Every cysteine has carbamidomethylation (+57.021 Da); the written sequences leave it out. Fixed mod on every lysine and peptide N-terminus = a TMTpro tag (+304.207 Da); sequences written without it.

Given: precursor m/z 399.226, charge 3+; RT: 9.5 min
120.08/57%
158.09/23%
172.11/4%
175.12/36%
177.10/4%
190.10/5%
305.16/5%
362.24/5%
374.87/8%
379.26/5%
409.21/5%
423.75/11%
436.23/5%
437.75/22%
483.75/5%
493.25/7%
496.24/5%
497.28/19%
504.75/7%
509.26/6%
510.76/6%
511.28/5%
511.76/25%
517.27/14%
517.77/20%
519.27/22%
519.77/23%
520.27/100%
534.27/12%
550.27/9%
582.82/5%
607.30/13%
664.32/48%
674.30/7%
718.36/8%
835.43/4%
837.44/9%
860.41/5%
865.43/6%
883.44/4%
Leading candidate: GR(me)GGGGGGFR, probability 90%
Explained intensity: 41%
Annotated peaks:
imm(F)	120.08
y(8)	664.32
y(1)	175.12
y(1)-NH3	158.09
b(8) 2+	437.75
y(7)	607.30
y(6)	550.27
y(5)	493.25
y(4)	436.23
b(1)	362.24
y(9)-NH3 2+	409.21
y(2)-NH3	305.16
b(9) 2+	511.28

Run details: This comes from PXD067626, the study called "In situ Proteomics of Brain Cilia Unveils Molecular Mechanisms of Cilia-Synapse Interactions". Taxonomy: Mus musculus. Recorded for this sample: extract: streptavidin-enriched biotinylated proteins; fraction: fraction 11. The proteins underwent trypsin digestion. The technique used to fragment the peptides was HCD.